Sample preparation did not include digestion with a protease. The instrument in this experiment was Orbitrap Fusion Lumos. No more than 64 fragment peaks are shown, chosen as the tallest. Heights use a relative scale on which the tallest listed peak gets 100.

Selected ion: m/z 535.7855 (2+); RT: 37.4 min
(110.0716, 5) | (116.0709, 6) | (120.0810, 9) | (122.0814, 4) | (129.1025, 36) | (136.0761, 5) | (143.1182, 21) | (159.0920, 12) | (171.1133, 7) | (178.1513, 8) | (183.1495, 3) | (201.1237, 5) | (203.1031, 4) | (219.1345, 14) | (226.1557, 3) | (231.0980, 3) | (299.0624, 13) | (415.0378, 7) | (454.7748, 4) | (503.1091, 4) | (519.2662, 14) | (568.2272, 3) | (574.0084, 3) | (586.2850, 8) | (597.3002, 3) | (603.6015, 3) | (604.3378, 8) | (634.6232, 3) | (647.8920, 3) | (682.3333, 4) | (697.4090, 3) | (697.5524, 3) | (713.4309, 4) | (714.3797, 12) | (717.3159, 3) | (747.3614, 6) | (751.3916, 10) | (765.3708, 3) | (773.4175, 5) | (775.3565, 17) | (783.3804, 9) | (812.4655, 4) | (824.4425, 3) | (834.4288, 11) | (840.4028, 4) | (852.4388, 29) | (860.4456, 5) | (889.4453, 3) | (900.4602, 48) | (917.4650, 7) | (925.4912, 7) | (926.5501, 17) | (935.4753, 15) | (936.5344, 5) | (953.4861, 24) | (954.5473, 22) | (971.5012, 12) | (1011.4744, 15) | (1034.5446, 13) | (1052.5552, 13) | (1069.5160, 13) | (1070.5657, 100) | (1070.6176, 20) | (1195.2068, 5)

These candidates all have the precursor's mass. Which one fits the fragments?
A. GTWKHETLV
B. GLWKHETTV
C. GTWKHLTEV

B, GLWKHETTV. Series b and y, matched ions: 2 for A, 8 for B and 2 for C.

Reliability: 90%
Alternatives: VANRYFTTV - 5%
Annotated peaks for the leading candidate: imm H (110.0716); a2 (143.1182); imm W (159.0920); b2 (171.1133); y2-H2O (201.1237); y2 (219.1345); y5 (586.2850); b5-H2O (604.3378); y6 (714.3797); b6 (751.3916); a7 (824.4425); b7-H2O (834.4288); b7 (852.4388); y7 (900.4602); a8 (925.4912); b8-H2O (935.4753); b8 (953.4861); precursor (1070.5657)